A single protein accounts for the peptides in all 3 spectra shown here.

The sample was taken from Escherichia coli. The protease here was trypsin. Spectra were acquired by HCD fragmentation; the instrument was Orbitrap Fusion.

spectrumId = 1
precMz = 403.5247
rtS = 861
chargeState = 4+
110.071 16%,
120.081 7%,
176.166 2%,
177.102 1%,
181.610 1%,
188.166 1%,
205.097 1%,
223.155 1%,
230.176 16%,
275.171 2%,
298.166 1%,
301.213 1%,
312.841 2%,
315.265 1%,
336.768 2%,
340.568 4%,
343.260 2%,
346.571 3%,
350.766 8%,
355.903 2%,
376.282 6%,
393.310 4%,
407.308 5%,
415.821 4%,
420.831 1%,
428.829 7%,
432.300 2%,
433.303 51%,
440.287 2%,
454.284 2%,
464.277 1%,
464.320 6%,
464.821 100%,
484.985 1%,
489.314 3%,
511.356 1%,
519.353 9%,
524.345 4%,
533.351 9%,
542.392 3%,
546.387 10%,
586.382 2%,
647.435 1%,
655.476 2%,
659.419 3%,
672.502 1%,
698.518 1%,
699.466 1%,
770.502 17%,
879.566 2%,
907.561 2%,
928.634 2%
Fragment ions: {"y1": 376.282, "y2": 433.303, "y3": 546.387, "b1": 343.260, "b2²⁺": 350.766, "b3²⁺": 407.308, "b4": 928.634, "b4²⁺": 464.821, "b5²⁺": 533.351, "b5³⁺": 355.903, "b5-H2O²⁺": 524.345, "a1": 315.265, "internal K(tmt)LD": 586.382, "H immonium": 110.071}
Candidate peptides:
1. (tmt)-LK(tmt)LDHLGK(tmt) (confident, 99%)

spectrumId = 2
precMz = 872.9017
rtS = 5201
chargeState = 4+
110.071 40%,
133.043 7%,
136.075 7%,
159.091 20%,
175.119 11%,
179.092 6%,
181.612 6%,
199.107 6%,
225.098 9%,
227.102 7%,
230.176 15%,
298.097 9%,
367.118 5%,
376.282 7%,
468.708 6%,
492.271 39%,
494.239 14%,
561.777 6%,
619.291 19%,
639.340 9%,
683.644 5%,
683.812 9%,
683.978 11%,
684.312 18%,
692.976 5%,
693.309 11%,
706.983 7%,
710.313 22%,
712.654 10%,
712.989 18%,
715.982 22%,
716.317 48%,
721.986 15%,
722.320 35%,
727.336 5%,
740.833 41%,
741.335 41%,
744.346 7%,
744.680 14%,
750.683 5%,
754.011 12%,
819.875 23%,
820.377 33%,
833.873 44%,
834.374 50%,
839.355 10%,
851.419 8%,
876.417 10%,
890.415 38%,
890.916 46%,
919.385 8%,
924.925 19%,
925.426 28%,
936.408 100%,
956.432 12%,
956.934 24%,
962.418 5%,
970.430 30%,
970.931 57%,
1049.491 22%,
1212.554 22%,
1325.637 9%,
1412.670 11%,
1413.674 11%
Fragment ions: {"y1": 175.119, "y4": 494.239, "y6": 710.313, "y7": 839.355, "y8": 936.408, "y8²⁺": 468.708, "y9": 1049.491, "y10": 1212.554, "y11": 1325.637, "y12": 1412.670, "b2": 492.271, "b3": 639.340, "b5": 851.419, "b7²⁺": 561.777, "b8²⁺": 619.291, "b9²⁺": 683.812, "b10²⁺": 740.833, "b11²⁺": 833.873, "b12²⁺": 890.415, "b13²⁺": 970.430, "b14³⁺": 692.976, "b15³⁺": 721.986, "y8-NH3": 919.385, "internal PE-CO": 199.107, "internal HS": 225.098, "internal PE": 227.102, "internal C(cam)H": 298.097, "H immonium": 110.071, "C(cam) immonium": 133.043, "Y immonium": 136.075, "W immonium": 159.091, "b14³⁺+i": 693.309, "b15³⁺+i": 722.320, "b10²⁺+i": 741.335, "b11²⁺+i": 834.374, "b12²⁺+i": 890.916, "b13²⁺+i": 970.931, "y12+i": 1413.674}
Candidate peptides:
1. (tmt)-FDFPDRDDENWLC(cam)HSLYLPESESMTR (confident, 99%)

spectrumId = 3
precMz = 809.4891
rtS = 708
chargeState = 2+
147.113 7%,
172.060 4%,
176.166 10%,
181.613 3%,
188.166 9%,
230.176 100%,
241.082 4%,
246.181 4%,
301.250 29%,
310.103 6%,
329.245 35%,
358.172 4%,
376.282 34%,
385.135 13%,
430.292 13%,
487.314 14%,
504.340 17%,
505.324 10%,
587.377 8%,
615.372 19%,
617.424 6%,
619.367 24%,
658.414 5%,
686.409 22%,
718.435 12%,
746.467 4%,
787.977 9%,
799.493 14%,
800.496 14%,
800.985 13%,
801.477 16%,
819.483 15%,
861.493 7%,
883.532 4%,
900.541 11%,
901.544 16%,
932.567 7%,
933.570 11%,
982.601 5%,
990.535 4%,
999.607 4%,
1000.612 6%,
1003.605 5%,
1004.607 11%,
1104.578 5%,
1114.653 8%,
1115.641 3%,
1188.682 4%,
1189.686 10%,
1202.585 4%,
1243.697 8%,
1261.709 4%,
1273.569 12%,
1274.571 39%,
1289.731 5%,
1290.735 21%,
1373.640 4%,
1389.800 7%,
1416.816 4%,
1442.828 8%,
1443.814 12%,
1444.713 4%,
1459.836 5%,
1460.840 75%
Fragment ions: {"y1": 376.282, "y2": 505.324, "y3": 619.367, "y4": 718.435, "y5": 819.483, "y6": 932.567, "y7": 1003.605, "y9": 1188.682, "y10": 1289.731, "b1": 329.245, "b2": 430.292, "b3": 487.314, "b4": 615.372, "b5": 686.409, "b6": 799.493, "b7": 900.541, "b8": 999.607, "y5-H2O": 801.477, "y8-NH3": 1114.653, "a1": 301.250, "a4": 587.377, "a5": 658.414, "precursor-NH3²⁺": 800.985, "b6+i": 800.496}
Candidate peptides:
1. (tmt)-VTGQALTVNEK(tmt) (confident, 99%)

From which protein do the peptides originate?
Succinate dehydrogenase flavoprotein subunit (sdhA, P0AC43).

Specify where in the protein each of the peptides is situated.
LKLDHLGK (313-320), VTGQALTVNEK (364-374), FDFPDRDDENWLCHSLYLPESESMTR (543-568).

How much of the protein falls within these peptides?
They account for 45 of the protein's 588 residues (8%).